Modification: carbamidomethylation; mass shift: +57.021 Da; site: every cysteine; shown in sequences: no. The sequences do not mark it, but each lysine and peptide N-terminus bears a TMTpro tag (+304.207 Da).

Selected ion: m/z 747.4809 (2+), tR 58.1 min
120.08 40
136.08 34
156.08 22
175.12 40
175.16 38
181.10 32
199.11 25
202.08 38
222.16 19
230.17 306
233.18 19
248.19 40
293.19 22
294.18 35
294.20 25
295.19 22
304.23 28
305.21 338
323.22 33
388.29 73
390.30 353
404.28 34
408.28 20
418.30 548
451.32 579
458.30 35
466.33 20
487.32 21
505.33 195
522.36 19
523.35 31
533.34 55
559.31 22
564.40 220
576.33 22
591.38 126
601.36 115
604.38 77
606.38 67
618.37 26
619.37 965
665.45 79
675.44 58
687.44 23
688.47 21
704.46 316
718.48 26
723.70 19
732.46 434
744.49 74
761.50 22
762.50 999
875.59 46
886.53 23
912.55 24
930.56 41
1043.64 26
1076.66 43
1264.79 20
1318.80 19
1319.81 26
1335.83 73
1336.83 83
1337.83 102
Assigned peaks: 181.10 (int(PT-H2O)); 199.11 (int(PT)); 202.08 (int(SN)); 305.21 (whole tag); 390.30 (a1); 418.30 (b1); 451.32 (y1); 487.32 (b2-H2O); 505.33 (b2); 564.40 (y2); 591.38 (a3); 601.36 (b3-H2O); 619.37 (b3); 665.45 (y3); 704.46 (a4); 732.46 (b4); 744.49 (y4-H2O); 762.50 (y4); 875.59 (y5); 912.55 (b6-H2O); 930.56 (b6); 1043.64 (b7); 1076.66 (y7)
Candidate: ISNIPTIK (secure, 99%)
Theoretical neutral mass: 1492.9474 Da; Matched intensity: 76%; Cleavages seen: 7 of 7; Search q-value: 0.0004

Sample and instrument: This sample is of Rattus norvegicus origin. Experimental condition: material: whole brain. Proteolysis was carried out with trypsin. Run on Orbitrap Fusion, fragmented with HCD.